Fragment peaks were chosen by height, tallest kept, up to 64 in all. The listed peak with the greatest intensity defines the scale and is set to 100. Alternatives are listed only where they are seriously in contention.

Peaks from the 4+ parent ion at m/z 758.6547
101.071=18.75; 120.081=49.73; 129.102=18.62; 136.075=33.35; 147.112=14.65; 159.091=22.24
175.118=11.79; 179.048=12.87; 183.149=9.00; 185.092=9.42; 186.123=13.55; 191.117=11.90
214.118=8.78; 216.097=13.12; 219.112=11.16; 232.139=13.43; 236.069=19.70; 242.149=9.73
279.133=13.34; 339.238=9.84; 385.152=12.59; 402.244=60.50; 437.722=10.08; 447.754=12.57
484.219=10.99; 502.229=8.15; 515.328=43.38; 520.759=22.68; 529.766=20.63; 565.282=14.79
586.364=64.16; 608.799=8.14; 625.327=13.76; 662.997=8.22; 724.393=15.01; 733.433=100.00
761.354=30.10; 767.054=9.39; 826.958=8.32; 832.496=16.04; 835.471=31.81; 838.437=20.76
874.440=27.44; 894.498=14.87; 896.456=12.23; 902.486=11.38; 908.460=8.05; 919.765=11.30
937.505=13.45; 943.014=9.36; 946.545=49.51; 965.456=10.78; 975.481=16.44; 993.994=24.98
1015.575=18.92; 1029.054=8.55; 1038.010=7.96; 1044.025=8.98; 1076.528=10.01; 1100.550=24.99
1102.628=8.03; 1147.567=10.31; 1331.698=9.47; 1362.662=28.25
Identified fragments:
175.118	y1
232.139	y2
402.244	y4
515.328	y5
586.364	y6
733.433	y7
832.496	y8
946.545	y9
1102.628	y11
1331.698	y13
835.471	y16^2+
943.014	y18^2+
1029.054	y20^2+
761.354	b7
874.440	b8
437.722	b8^2+
975.481	b9
1076.528	b10
1147.567	b11
1362.662	b13
908.460	b17^2+
993.994	b19^2+
662.997	b19^3+
1100.550	b21^2+
767.054	b22^3+
896.456	b26^3+
826.958	y16-NH3^2+
529.766	b10-H2O^2+
565.282	b11-H2O^2+
608.799	b12-H2O^2+
186.123	internal VN-CO
191.117	internal FA-CO
214.118	internal VN
216.097	internal SQ
219.112	internal FA
242.149	internal ALG
339.238	internal PLK
625.327	internal PLKDNG
101.071	imm Q
120.081	imm F
136.075	imm Y
Top candidate: DRGPYTALTTASQPLKDNGVNVFALGIGR
Confidence in the match: 99%
Modifications: none | Elemental formula: C133H215N39O42 | Theoretical neutral mass: 3030.5887 Da | Matched intensity: 74% | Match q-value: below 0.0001 | Source protein: Uncharacterized protein LOC116307005 (LOC116307005, A0A6P8J4T9) | Precursor neutral mass: 3030.590 Da

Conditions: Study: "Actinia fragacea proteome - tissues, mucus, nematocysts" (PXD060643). Organism(s): Actinia fragacea. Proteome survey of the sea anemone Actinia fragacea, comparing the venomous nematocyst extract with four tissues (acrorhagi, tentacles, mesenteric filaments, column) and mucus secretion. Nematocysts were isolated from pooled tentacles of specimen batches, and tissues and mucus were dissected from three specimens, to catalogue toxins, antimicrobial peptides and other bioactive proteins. The sample: material: nematocysts; extract: SDT buffer protein extract, trypsin digest. The digestion used trypsin. Acquired on Q Exactive HF.